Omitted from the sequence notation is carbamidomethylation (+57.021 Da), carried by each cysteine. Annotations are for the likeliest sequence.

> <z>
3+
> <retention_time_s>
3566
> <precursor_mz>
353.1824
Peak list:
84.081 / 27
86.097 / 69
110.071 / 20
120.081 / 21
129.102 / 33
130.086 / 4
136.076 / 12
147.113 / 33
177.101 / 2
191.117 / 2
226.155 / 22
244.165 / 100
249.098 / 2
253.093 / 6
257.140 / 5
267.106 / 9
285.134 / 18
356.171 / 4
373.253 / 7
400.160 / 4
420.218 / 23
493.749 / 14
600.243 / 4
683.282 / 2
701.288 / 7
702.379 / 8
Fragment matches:
147.113 → y1 +K
244.165 → y2 +P
420.218 → y7++
493.749 → y8++ +F
356.171 → b3 +AFH
600.243 → b5 +DE
701.288 → b6 +T
129.102 → y1-H2O
130.086 → y1-NH3
226.155 → y2-H2O
683.282 → b6-H2O
191.117 → a2
253.093 → int(HD)
257.140 → int(FH-CO)
285.134 → int(FH)
400.160 → int(FHD)
84.081 → Imm-K-NH3
86.097 → Imm-L/I
110.071 → Imm-H
120.081 → Imm-F
Suggested sequence: AFHDETLPK [very high]
Elemental formula: C48H72N12O15 | Monoisotopic mass: 1056.5240 Da | Precursor mass error: +1.3 ppm | Bonds covered: 7 of 8 | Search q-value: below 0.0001 | Protein: Phosphomethylpyrimidine synthase (thiC, Q88DA5) | Location: 557-565 | Organism: Pseudomonas putida

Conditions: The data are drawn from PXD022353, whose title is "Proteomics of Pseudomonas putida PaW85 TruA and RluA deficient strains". The sample was obtained from Pseudomonas putida KT2440. Sample details: strain: PaW85 (KT2440 isogenic); material: whole cells; genotype: wild type; medium: M9 glucose + casamino acids; time: mid-log phase. Digestion of the proteins employed trypsin. Tandem mass spectra were obtained on LTQ Orbitrap XL.